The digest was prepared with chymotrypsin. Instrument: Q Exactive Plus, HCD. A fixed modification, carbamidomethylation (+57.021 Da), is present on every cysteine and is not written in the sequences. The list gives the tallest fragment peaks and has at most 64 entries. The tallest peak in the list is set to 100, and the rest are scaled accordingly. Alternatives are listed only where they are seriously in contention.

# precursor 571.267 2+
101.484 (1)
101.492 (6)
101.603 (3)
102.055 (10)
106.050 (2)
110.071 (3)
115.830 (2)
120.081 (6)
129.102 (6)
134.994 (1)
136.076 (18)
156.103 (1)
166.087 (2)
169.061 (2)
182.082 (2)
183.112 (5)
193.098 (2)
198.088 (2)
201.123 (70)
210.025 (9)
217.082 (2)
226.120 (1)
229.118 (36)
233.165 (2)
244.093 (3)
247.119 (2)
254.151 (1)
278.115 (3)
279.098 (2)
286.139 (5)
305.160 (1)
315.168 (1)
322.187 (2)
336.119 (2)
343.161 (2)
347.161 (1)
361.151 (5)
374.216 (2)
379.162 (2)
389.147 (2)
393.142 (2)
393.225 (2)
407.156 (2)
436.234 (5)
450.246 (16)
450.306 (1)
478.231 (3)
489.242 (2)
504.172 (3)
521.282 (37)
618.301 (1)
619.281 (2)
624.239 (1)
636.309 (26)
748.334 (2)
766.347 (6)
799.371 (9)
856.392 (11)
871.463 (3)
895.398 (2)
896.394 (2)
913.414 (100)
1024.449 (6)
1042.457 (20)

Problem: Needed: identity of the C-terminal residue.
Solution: Phenylalanine, i.e. F.

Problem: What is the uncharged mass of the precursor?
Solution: Neutral mass = 2 × (m/z − 1.00728) = 1140.519 Da.

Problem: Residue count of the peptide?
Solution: 11 residues.

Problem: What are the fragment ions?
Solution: y1 166.087, y2 322.187, y3 393.225, y4 450.246, y5 521.282, y6 636.309, y7 799.371, y8 856.392, y9 913.414, y10 1042.457, b2 229.118, b3 286.139, b4 343.161, y2-NH3 305.160, y6-H2O 618.301, y6-NH3 619.281, y9-H2O 895.398, y9-NH3 896.394, y10-H2O 1024.449, a2 201.123, a4 315.168, internal-EGG 244.093, internal-GGY 278.115, internal-YD 279.098, internal-GYD 336.119, internal-GGYD 393.142, internal-EGGY 407.156, imm E 102.055, imm F 120.081, imm Y 136.076

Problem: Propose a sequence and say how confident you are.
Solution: VEGGYDAGARF
How sure: very high, 99%

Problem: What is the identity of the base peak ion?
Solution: The peak at m/z 913.414 is the ion y9, which here means the last 9 residues (GGYDAGARF), charge 1+.

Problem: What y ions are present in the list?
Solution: y1, y2, y3, y4, y5, y6, y7, y8, y9 and y10.